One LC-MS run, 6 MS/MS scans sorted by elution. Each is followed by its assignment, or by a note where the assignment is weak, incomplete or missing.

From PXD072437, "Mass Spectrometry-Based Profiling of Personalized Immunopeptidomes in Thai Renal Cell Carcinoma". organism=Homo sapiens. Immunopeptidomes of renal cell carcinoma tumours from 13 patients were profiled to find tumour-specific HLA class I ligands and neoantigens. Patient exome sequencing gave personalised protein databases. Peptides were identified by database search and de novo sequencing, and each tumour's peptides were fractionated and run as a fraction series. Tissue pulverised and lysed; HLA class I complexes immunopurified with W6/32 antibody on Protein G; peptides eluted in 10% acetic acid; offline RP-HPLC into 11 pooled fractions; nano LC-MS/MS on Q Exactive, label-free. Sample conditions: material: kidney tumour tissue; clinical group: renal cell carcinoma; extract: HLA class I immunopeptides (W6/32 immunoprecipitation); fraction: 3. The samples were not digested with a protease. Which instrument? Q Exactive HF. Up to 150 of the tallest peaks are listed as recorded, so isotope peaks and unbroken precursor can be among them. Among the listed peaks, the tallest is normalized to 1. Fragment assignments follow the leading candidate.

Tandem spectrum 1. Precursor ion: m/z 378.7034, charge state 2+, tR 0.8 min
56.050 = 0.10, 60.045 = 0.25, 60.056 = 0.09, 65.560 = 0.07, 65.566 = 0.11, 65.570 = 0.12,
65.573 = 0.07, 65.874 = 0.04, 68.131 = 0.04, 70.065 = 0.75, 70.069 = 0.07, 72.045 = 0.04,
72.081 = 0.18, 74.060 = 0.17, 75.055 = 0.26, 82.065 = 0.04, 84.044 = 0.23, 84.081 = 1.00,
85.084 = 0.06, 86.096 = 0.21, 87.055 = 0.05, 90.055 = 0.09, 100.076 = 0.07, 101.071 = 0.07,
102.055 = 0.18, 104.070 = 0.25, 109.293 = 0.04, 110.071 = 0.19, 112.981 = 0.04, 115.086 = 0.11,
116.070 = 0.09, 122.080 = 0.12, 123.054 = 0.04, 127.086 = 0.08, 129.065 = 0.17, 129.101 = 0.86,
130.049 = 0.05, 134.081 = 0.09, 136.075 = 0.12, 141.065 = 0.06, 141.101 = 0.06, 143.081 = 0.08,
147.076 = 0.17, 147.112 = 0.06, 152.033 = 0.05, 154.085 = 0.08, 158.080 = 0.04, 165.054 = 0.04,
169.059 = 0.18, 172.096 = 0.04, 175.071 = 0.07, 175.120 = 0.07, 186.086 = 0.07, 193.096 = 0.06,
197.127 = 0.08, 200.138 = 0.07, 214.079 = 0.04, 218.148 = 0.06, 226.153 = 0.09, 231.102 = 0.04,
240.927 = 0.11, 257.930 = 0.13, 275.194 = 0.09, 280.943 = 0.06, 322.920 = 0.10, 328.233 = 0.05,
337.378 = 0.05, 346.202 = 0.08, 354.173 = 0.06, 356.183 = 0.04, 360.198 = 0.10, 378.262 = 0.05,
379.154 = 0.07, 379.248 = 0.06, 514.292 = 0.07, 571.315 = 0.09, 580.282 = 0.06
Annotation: none
Proposed peptides: none found
Neutral mass: 755.392 Da

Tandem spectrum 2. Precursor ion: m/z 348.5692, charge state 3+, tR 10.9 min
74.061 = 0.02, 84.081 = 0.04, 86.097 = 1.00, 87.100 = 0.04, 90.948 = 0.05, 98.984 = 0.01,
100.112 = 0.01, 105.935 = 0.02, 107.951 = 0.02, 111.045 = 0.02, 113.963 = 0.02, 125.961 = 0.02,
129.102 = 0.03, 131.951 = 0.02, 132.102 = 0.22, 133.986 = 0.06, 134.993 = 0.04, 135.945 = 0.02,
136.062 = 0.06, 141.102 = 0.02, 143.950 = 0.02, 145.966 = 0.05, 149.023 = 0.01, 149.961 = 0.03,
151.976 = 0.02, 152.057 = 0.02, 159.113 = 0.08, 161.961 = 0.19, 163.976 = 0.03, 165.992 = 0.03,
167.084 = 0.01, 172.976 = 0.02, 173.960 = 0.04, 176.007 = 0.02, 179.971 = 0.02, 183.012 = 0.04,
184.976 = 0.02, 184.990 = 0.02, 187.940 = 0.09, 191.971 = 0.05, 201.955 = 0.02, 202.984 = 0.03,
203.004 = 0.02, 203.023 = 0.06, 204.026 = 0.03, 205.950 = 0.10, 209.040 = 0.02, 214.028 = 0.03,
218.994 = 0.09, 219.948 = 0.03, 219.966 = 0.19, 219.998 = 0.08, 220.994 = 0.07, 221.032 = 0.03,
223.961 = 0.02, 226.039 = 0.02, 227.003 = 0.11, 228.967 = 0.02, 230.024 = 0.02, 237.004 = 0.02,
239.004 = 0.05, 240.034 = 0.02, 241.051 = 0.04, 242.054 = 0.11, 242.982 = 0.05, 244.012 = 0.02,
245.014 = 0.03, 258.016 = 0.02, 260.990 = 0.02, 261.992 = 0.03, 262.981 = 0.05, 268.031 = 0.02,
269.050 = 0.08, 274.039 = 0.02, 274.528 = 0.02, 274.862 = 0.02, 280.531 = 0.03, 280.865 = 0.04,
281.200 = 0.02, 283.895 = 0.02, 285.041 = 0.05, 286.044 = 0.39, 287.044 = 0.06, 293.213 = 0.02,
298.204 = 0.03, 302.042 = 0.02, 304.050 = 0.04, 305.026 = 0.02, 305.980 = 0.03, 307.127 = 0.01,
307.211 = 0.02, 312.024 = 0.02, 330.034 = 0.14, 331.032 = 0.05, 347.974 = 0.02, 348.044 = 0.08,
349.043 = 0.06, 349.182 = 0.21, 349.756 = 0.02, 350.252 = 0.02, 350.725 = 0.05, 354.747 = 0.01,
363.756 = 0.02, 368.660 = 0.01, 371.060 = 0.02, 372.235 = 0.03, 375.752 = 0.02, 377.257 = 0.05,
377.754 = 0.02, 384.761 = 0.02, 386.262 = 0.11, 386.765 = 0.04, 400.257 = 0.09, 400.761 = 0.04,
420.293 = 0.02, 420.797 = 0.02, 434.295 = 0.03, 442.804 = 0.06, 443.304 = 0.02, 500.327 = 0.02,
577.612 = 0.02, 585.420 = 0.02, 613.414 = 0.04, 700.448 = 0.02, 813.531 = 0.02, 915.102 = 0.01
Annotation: y1 at 132.102; b3 at 372.235; b4 at 500.327; b5 at 613.414; b5^2+ at 307.211; b6 at 700.448; b6^2+ at 350.725; b7^2+ at 400.257; b5-H2O^2+ at 298.204; a5 at 585.420; immonium K-NH3 at 84.081; immonium L/I at 86.097; immonium L/I 13C at 87.100; b7^2+ 13C at 400.761
Proposed peptides: {"RSKKLSVLI": "98%"}
Neutral mass: 1042.686 Da | Residues the ladder does not order: R1-K3

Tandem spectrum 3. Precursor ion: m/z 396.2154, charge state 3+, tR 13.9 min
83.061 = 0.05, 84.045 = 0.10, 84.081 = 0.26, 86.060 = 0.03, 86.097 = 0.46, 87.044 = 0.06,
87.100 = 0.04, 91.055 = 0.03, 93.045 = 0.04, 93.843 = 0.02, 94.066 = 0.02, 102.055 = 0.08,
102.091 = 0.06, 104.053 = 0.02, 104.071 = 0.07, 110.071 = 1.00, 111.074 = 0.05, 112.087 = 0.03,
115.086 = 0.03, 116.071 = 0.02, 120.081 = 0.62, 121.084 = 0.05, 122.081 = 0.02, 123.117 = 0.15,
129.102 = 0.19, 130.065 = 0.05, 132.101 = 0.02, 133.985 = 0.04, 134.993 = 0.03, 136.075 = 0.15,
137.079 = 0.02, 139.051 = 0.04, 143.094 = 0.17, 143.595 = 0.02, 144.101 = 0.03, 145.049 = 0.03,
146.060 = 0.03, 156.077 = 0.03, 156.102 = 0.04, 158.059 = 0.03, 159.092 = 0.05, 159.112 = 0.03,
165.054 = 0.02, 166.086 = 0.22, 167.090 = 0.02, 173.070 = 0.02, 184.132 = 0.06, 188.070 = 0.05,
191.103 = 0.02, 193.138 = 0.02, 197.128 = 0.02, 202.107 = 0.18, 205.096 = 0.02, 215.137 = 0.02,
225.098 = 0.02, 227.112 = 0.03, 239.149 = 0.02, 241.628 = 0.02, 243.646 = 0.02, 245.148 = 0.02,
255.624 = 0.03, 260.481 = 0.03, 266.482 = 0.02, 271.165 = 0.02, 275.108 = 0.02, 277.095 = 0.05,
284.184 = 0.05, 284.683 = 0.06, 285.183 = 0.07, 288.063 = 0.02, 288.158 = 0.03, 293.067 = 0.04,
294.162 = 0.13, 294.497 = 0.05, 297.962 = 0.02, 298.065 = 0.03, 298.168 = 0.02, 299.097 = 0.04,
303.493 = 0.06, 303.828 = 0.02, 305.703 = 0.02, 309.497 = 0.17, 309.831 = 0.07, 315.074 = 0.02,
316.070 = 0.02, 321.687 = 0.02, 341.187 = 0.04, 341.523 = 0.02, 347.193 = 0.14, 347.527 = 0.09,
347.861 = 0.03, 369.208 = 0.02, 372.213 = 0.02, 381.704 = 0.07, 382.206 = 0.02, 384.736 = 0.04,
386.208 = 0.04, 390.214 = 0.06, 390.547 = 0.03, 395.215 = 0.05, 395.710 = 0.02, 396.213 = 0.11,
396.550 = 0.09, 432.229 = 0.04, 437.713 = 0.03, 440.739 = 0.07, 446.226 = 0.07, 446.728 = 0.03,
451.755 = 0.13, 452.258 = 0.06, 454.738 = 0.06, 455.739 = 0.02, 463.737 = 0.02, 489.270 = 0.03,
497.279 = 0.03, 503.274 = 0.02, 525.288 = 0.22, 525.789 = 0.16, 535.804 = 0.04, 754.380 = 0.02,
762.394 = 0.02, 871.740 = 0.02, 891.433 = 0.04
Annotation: y1 at 166.086; y8^2+ at 525.288; b2 at 225.098; b3^2+ at 191.103; b4^2+ at 255.624; b6^2+ at 390.214; b7^2+ at 454.738; b6-NH3 at 762.394; b6-NH3^2+ at 381.704; b7-NH3 at 891.433; b7-NH3^2+ at 446.226; precursor^3+ at 396.213; immonium E-H2O at 84.045; immonium L/I at 86.097; immonium E at 102.055; immonium H at 110.071; immonium R-NH3 at 112.087; immonium F at 120.081; immonium L/I 13C at 87.100; immonium H 13C at 111.074; immonium F 13C at 121.084; y1 13C at 167.090; b6-NH3^2+ 13C at 382.206; precursor^3+ 13C at 396.550; b7-NH3^2+ 13C at 446.728; y8^2+ 13C at 525.789
Proposed peptides: {"HSREIRELF": "95%"}
Neutral mass: 1185.624 Da | Residues the ladder does not order: I5-R6

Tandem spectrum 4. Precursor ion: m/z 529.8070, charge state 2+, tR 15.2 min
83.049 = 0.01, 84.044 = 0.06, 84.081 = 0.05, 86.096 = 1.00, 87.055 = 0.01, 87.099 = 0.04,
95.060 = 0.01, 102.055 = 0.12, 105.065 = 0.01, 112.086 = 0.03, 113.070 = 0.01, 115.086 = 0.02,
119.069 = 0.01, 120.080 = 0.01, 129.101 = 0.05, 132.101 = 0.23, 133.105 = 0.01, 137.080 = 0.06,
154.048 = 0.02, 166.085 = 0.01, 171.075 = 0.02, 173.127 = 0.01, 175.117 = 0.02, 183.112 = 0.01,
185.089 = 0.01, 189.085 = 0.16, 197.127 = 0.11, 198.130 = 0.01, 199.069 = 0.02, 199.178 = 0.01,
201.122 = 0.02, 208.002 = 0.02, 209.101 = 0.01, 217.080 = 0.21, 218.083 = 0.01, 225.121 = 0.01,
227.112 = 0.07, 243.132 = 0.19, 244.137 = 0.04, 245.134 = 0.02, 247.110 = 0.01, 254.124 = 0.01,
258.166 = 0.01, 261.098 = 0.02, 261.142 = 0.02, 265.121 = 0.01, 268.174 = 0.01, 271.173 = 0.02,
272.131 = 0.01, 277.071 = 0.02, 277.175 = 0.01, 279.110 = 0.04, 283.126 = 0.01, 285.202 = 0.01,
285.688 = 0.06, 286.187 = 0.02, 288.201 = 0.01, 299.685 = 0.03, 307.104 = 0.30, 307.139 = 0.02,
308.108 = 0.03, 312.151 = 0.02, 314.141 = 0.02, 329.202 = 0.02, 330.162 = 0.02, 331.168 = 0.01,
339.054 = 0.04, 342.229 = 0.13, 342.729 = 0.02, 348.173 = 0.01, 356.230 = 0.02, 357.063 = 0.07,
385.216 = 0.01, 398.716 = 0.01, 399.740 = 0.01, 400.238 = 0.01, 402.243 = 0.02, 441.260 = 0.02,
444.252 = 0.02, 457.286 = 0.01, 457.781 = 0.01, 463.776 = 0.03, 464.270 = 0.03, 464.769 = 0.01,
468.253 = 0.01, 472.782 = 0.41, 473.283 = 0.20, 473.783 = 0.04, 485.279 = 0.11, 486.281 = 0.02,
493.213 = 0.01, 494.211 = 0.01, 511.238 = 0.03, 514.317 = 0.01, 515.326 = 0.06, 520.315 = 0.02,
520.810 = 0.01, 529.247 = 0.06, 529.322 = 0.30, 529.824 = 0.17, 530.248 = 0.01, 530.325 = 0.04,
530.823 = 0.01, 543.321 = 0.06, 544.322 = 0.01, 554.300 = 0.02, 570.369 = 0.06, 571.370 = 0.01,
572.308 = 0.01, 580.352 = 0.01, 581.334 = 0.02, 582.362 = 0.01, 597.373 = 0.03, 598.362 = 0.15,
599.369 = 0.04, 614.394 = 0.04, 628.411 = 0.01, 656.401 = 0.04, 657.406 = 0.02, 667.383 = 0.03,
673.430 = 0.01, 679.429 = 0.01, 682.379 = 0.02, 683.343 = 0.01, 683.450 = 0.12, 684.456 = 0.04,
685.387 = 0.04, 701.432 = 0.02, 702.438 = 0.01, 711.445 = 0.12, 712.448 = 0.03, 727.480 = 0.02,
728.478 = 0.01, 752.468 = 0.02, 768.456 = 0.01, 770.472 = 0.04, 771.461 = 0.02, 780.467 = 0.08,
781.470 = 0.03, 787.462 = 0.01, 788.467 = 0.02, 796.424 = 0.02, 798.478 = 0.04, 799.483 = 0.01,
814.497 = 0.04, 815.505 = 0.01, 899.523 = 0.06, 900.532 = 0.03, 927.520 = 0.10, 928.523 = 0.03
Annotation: none
Proposed peptides: no peptide assigned
Neutral mass: 1057.599 Da

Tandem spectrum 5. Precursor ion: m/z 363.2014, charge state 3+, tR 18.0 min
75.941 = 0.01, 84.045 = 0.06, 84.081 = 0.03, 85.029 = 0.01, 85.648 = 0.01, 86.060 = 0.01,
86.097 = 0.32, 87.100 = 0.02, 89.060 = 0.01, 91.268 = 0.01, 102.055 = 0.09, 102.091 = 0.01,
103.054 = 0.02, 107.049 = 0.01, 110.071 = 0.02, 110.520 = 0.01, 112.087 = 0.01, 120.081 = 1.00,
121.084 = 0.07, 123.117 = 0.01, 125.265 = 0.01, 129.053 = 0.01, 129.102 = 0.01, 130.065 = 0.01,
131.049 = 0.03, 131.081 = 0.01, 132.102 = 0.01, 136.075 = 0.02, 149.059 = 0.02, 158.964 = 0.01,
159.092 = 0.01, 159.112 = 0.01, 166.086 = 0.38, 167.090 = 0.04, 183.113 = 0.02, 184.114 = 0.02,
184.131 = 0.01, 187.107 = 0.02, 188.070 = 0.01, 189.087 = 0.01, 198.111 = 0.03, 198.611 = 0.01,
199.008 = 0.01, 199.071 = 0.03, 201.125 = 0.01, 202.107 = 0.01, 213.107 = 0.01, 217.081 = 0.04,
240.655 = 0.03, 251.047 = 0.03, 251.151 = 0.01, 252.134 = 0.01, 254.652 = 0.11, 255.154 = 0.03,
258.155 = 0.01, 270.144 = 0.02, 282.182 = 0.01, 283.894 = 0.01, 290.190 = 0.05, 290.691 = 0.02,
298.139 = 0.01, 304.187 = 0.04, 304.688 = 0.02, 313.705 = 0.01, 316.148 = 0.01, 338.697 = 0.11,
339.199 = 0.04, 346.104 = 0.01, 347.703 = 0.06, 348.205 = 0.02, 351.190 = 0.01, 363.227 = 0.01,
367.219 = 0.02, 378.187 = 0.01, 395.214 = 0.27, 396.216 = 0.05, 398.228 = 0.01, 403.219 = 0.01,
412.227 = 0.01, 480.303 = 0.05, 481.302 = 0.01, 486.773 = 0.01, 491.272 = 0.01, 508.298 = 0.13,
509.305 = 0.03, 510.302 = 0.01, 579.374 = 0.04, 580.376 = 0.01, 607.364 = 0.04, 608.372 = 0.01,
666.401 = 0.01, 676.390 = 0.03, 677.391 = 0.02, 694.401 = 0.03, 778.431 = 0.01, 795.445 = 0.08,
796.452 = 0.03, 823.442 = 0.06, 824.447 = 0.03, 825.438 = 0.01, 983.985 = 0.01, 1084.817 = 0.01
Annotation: y1 at 166.086; b2 at 258.155; b3 at 395.214; b3^2+ at 198.111; b4 at 508.298; b4^2+ at 254.652; b5 at 607.364; b5^2+ at 304.187; b6 at 694.401; b6^2+ at 347.703; b7 at 823.442; b7^2+ at 412.227; b3-NH3 at 378.187; b4-NH3 at 491.272; b6-H2O at 676.390; b6-H2O^2+ at 338.697; b7-H2O^2+ at 403.219; a3 at 367.219; a4 at 480.303; a5 at 579.374; a6 at 666.401; a7 at 795.445; int(VS-CO) at 159.112; int(VS) at 187.107; int(SE-CO) at 189.087; int(SE-H2O) at 199.071; int(SE) at 217.081; int(HL) at 251.151; int(VSE-H2O) at 298.139; int(VSE) at 316.148; immonium E-H2O at 84.045; immonium L/I at 86.097; immonium E at 102.055; immonium H at 110.071; immonium R-NH3 at 112.087; immonium F at 120.081; immonium L/I 13C at 87.100; immonium F 13C at 121.084; y1 13C at 167.090; b3^2+ 13C at 198.611; b4^2+ 13C at 255.154; b5^2+ 13C at 304.688; b6-H2O^2+ 13C at 339.199; b6^2+ 13C at 348.205; b3 13C at 396.216; a4 13C at 481.302; b4 13C at 509.305; a5 13C at 580.376; b5 13C at 608.372; b6-H2O 13C at 677.391; a7 13C at 796.452; b7 13C at 824.447
Proposed peptides: {"RTHLVSEVF": "99%"}
Neutral mass: 1086.582 Da | Residues the ladder does not order: R1-T2

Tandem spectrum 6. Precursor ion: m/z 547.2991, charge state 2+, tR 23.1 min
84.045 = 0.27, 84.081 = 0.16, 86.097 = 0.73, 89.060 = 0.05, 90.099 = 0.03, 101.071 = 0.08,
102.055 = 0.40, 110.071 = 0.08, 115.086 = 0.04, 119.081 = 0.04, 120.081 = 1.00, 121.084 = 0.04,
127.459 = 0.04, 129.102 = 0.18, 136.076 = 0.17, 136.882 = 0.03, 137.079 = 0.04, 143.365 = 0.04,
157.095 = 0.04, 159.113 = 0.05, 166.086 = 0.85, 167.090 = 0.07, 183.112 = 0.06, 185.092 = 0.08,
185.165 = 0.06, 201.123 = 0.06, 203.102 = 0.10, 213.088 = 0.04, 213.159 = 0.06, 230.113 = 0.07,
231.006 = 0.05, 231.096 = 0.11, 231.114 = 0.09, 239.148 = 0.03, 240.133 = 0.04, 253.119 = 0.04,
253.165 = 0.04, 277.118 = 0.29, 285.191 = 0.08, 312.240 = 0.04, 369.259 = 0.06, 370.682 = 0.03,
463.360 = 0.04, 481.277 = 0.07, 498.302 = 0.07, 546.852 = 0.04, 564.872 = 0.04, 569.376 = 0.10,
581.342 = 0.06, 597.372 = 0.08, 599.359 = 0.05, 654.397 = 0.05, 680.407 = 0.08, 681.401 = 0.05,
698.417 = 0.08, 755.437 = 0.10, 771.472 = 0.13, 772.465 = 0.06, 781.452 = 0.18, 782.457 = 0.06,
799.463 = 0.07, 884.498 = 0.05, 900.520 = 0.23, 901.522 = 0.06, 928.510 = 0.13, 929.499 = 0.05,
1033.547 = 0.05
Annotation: y1 at 166.086; b2 at 213.159; b3 at 369.259; b4 at 498.302; b5 at 597.372; b6 at 698.417; b7 at 799.463; b8 at 928.510; y2-H2O at 277.118; b4-NH3 at 481.277; b6-H2O at 680.407; b7-H2O at 781.452; a2 at 185.165; a5 at 569.376; a7 at 771.472; int(VT-H2O) at 183.112; int(TT-H2O) at 185.092; int(VT) at 201.123; int(TT) at 203.102; int(TE-H2O) at 213.088; int(TE) at 231.096; immonium E-H2O at 84.045; immonium L/I at 86.097; immonium E at 102.055; immonium F at 120.081; immonium F 13C at 121.084; y1 13C at 167.090; b7-H2O 13C at 782.457
Proposed peptides: {"VLREVTTEF": "98%"}
Neutral mass: 1092.584 Da | Residues the ladder does not order: V1-L2